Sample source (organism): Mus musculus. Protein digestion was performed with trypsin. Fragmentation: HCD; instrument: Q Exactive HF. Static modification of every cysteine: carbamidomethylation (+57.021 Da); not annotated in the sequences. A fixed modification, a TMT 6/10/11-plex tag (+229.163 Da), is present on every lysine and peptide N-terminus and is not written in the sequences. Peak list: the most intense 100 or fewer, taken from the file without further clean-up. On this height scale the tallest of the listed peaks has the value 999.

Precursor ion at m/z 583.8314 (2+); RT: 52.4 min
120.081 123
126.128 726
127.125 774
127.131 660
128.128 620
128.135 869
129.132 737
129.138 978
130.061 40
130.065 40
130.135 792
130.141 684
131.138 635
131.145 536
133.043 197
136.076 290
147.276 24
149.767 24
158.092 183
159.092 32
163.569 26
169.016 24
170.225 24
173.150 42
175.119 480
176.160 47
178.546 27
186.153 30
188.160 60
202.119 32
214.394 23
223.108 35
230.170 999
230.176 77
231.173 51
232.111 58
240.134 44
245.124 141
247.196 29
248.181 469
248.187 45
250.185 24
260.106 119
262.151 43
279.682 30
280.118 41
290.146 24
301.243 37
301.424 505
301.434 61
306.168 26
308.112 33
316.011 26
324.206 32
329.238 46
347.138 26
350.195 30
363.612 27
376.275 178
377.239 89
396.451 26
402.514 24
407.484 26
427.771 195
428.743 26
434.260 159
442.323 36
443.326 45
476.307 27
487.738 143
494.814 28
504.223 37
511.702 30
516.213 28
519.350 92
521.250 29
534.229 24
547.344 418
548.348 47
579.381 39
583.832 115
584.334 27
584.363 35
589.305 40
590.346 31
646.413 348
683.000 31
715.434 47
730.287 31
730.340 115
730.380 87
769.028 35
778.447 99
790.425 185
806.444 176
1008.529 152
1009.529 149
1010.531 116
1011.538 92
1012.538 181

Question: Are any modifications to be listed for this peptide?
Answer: Nope.

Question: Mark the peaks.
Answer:
175.119  y1
262.151  y2
521.250  y4
790.425  y7
377.239  b1
434.260  b2
547.344  b3
646.413  b4
806.444  b5
158.092  y1-NH3
245.124  y2-NH3
504.223  y4-NH3
519.350  a3
778.447  a5
583.832  parent++
347.138  int. CVS
120.081  imm(F)
133.043  imm(C(cam))
230.170  tag ion
126.128  tag reporter
127.125  tag reporter
127.131  tag reporter
128.128  tag reporter
128.135  tag reporter
129.132  tag reporter
129.138  tag reporter
130.135  tag reporter
130.141  tag reporter
131.138  tag reporter
131.145  tag reporter
231.173  tag ion iso1
548.348  b3 iso1
584.334  parent++ iso1

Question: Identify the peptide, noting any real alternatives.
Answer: FGLVCVSR 99%

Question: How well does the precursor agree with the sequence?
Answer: Taking 583.8313 as the calculated m/z, the error equals +0.2 ppm.

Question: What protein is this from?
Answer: Nicotinamide/nicotinic acid mononucleotide adenylyltransferase 3 (Nmnat3, Q99JR6), residues 159 to 166.